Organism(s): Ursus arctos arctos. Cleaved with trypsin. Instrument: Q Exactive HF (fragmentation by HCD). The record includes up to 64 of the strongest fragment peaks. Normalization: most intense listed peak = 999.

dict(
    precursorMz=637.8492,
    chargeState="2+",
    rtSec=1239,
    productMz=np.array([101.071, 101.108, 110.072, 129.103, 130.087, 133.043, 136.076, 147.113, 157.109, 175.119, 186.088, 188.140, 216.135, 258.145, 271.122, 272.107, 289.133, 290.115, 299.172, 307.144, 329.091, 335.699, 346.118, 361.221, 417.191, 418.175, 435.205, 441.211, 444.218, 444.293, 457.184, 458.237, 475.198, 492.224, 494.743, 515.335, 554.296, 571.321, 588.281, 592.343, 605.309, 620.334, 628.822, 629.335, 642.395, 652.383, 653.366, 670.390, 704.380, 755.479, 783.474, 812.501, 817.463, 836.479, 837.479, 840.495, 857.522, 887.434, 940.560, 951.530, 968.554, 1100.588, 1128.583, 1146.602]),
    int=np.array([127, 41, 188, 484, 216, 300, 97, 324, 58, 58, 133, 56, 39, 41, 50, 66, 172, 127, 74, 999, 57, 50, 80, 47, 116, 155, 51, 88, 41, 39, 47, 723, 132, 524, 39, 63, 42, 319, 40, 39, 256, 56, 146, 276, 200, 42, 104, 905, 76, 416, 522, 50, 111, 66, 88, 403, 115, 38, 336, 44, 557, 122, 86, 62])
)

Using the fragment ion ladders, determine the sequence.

Precursor m/z 637.8492, charge 2+, neutral mass 1273.684 Da.

Start at 19.018 (water plus a proton) and follow the y series from the C-terminus:
y1 147.113: +128.095 = K
y2 307.144: +160.031 = C(+57.02)
y3 435.205: +128.061 = Q
y4 492.224: +57.019 = G
y5 605.309: +113.085 = L/I
y6 704.380: +99.071 = V
y7 817.463: +113.083 = L/I
Taking the last y ion from MH+ leaves 457.23 = an unread stretch

The b series goes from the N-terminus, and its starting value is a proton (1.007):
b? 458.237: +457.230 = an unread stretch
b? 571.321: +113.084 = L/I
b? 670.390: +99.069 = V
b? 783.474: +113.084 = L/I
b? 840.495: +57.021 = G
b? 968.554: +128.059 = Q
b? 1128.583: +160.029 = C(+57.02)
Last b -> MH+ - H2O (whole peptide): 128.10 = K

That gives [gap 457.230]LVLGQC[Carbamidomethyl]K; these steps do not settle the rest. Read L as L or I.

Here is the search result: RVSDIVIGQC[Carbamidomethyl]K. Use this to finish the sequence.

RVSD accounts for the 457.230 gap (calc. 457.228).
The peptide's calculated mass is 1273.681 Da.

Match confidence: high
Peaks accounted for:
- 307.144: y2
- 670.390: b6
- 458.237: b4
- 968.554: b9
- 492.224: y4
- 783.474: b7
- 129.103: y1-H2O
- 755.479: a7
- 840.495: b8
- 940.560: a9
- 147.113: y1
- 571.321: b5
- 133.043: imm(C(cam))
- 629.335: parent-NH3²⁺
- 605.309: y5
- 130.087: y1-NH3
- 642.395: a6
- 289.133: y2-H2O
- 418.175: y3-NH3
- 186.088: internal GQ
- 475.198: y4-NH3
- 290.115: y2-NH3
- 101.071: imm(Q)
- 1100.588: y10-H2O
- 417.191: y3-H2O
- 817.463: y7
- 653.366: b6-NH3
- 441.211: b4-NH3
- 1128.583: b10
- 346.118: internal GQC[Carbamidomethyl]
- 704.380: y6
- 299.172: internal IGQ
- 435.205: y3
- 335.699: b6²⁺
- 812.501: a8
- 951.530: b9-NH3
- 554.296: b5-NH3
- 652.383: b6-H2O
- 101.108: imm(K)
- 588.281: y5-NH3